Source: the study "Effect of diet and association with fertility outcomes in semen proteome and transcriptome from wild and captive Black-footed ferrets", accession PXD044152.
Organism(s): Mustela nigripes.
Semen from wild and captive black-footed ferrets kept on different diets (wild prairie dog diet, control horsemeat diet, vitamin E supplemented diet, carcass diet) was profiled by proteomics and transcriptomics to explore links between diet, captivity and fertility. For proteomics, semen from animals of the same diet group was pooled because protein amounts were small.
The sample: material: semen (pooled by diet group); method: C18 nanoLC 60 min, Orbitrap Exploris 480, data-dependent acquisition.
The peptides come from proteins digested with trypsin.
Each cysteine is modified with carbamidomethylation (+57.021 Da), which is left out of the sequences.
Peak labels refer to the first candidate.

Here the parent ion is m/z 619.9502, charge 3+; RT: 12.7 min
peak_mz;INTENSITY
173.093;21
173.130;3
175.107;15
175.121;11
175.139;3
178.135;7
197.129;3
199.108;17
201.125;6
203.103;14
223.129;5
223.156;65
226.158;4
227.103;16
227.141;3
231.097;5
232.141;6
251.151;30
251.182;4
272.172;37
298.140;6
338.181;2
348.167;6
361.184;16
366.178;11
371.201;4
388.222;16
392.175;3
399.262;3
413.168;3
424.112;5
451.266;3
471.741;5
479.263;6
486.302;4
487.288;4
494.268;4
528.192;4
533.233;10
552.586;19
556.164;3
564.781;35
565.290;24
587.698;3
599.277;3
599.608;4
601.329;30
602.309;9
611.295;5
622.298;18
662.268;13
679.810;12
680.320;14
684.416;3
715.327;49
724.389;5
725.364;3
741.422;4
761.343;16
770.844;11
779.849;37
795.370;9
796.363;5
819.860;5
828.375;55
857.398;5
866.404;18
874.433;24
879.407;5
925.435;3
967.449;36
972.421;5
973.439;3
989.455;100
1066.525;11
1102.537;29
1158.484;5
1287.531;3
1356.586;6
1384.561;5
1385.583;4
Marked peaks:
  175.121 y1 +R
  272.172 y2 +P
  371.201 y6++
  471.741 y8++ +SN
  564.781 y9++ +W
  622.298 y10++ +D
  679.810 y11++ +D
  715.327 y12++ +A
  779.849 y13++ +E
  828.375 y14++ +P
  552.586 y14+++
  203.103 b2 +TT
  770.844 y13-H2O++
  819.860 y14-NH3++
  175.107 a2
  298.140 int. PEA
  413.168 int. PEAD
  528.192 int. PEADD
Proposed sequence: TTPEADDWSNPSREPR
ID confidence: 0.99
Elemental formula: C77H116N24O30
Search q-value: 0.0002
Measured neutral mass: 1856.829 Da
Stretches of unproven order: S9-N10, P11-E14
Looks chimeric with: HIDLVEGDEGR (2+, m/z 620.30): y2 232.141, b2 251.151, y3 361.184, b3 366.178, b4 479.263, y5 533.233, y7 761.343, y8 874.433, y9 989.455, y10 1102.537